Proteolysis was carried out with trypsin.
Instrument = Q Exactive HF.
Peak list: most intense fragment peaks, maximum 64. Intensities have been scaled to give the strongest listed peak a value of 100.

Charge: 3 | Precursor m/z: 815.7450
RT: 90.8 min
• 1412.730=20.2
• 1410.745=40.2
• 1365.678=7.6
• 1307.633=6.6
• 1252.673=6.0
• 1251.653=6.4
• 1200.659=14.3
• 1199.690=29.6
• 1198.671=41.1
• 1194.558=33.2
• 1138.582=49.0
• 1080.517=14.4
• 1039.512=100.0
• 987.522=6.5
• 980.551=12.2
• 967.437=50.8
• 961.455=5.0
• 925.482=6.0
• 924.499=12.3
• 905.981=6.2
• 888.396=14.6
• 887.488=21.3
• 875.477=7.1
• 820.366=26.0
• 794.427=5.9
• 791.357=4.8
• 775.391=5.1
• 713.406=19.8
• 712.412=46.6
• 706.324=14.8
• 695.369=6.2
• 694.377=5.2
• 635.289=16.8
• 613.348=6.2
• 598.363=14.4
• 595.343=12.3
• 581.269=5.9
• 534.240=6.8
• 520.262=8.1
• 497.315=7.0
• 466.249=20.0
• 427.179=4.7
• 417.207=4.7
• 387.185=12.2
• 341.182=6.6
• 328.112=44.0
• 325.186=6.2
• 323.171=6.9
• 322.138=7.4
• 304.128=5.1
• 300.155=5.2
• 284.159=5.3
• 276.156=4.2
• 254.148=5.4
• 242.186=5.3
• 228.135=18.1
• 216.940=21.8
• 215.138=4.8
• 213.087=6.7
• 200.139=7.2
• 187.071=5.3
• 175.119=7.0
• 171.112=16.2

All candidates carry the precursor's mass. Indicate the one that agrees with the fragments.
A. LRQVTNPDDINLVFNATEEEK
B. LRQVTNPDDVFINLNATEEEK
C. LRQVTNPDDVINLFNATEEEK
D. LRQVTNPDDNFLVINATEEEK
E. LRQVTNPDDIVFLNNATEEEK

C
b and y ions matched: 13 for A, 14 for B, 18 for C, 12 for D and 14 for E.

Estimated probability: 0.99
Explained peaks: int QV-CO 200.139 | int PD 213.087 | int QV 228.135 | y2 276.156 | int PDD 328.112 | y3-H2O 387.185 | int PDDV 427.179 | b4 497.315 | b9++ 520.262 | y4 534.240 | b5 598.363 | y5 635.289 | y6 706.324 | b6 712.412 | y7 820.366 | b16++ 905.981 | b8 924.499 | y8 967.437 | b9 1039.512 | y9 1080.517 | b10 1138.582 | y10 1194.558 | b11 1251.653 | y11 1307.633